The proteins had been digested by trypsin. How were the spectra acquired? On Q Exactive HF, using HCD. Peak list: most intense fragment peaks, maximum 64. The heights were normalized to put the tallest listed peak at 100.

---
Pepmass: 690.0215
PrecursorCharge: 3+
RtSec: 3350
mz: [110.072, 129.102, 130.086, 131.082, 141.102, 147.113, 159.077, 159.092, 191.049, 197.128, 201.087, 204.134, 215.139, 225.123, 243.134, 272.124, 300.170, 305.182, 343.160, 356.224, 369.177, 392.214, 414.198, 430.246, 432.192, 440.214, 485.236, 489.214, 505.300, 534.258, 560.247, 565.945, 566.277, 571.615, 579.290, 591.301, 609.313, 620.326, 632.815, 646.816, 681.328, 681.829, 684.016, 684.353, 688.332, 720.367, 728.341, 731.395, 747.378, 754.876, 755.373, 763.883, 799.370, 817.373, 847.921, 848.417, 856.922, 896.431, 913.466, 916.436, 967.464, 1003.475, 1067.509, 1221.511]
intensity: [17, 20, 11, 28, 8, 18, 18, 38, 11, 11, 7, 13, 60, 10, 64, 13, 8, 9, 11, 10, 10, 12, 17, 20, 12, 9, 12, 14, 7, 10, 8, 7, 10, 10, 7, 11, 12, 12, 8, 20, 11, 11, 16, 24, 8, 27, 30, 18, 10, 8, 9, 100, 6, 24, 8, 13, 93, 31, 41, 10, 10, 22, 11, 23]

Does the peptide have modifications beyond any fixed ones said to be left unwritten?
No, there is none to report.

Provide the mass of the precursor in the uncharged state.
2067.043 Da, obtained as 3 × (m/z − 1.00728).

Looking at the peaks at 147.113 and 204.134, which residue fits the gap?
Observed 57.021, residue mass 57.021, matched to glycine (G).

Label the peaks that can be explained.
| m/z | ion |
|---|---|
| 110.072 | immonium H |
| 129.102 | y1-H2O |
| 130.086 | y1-NH3 |
| 147.113 | y1 |
| 159.092 | immonium W |
| 201.087 | internal AE |
| 204.134 | y2 |
| 215.139 | a2 |
| 225.123 | b2-H2O |
| 243.134 | b2 |
| 300.170 | internal LW |
| 305.182 | y3 |
| 392.214 | y4 |
| 505.300 | y5 |
| 571.615 | y15+++ |
| 609.313 | y16+++ |
| 620.326 | y11++ |
| 684.016 | precursor-H2O+++ |
| 684.353 | precursor-H2O+++ iso1 |
| 720.367 | y13++ |
| 731.395 | y7 |
| 754.876 | y14-H2O++ |
| 755.373 | y14-NH3++ |
| 763.883 | y14++ |
| 847.921 | y15-H2O++ |
| 848.417 | y15-NH3++ |
| 856.922 | y15++ |
| 913.466 | y16++ |

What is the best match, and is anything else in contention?
  ELLWSAEHRSQPELSTGK | 99%
Looks chimeric with: SADCSVEEEPWK (2+, m/z 690.29): b2 159.077, y3 430.246, y5 688.332, y6 817.373, y7 916.436, y8 1003.475, y10 1221.511